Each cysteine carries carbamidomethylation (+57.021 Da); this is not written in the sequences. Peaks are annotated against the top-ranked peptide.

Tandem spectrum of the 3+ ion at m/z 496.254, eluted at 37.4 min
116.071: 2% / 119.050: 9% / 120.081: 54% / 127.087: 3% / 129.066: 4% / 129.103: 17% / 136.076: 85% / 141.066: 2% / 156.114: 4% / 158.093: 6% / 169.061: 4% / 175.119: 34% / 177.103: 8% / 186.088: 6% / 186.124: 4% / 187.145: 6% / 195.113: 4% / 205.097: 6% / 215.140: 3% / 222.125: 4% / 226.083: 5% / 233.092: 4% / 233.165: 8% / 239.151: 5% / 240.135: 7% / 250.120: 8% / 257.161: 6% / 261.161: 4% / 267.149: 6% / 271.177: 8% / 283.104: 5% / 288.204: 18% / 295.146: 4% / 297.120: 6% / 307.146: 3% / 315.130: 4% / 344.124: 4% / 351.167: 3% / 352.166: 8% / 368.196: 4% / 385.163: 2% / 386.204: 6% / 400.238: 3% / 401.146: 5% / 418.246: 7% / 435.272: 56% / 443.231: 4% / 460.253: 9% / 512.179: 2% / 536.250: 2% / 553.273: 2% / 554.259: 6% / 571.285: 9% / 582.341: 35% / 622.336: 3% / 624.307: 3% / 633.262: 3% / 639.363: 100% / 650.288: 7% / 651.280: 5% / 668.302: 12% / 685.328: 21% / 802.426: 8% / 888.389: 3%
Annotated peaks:
m/z 175.119: y1
m/z 288.204: y2
m/z 435.272: y3
m/z 582.341: y4
m/z 639.363: y5
m/z 802.426: y6
m/z 257.161: b2
m/z 386.204: b3
m/z 571.285: b5
m/z 685.328: b6
m/z 158.093: y1-17
m/z 271.177: y2-17
m/z 418.246: y3-17
m/z 622.336: y5-17
m/z 239.151: b2-18
m/z 240.135: b2-17
m/z 368.196: b3-18
m/z 553.273: b5-18
m/z 554.259: b5-17
m/z 668.302: b6-17
m/z 888.389: b8-17
m/z 177.103: int GF-28
m/z 186.088: int GQ
m/z 205.097: int GF
m/z 233.165: int FL-28
m/z 261.161: int FL
m/z 267.149: int FF-28
m/z 295.146: int FF
m/z 297.120: int QEG-18
m/z 315.130: int QEG
m/z 352.166: int GFF
m/z 120.081: F immonium
m/z 136.076: Y immonium
Best hit: KQEGQNYGFFLR, 99%
Modified residues: none | Elemental formula: C68H99N19O19 | From protein: Na(+)/H(+) exchange regulatory cofactor NHE-RF3 (PDZK1, Q5T2W1) | Organism: Homo sapiens | Observed mass: 1485.740 Da | Order taken from the database: K1-Q2, G4-Q5

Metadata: The analysed material came from Homo sapiens. Fragmentation: HCD.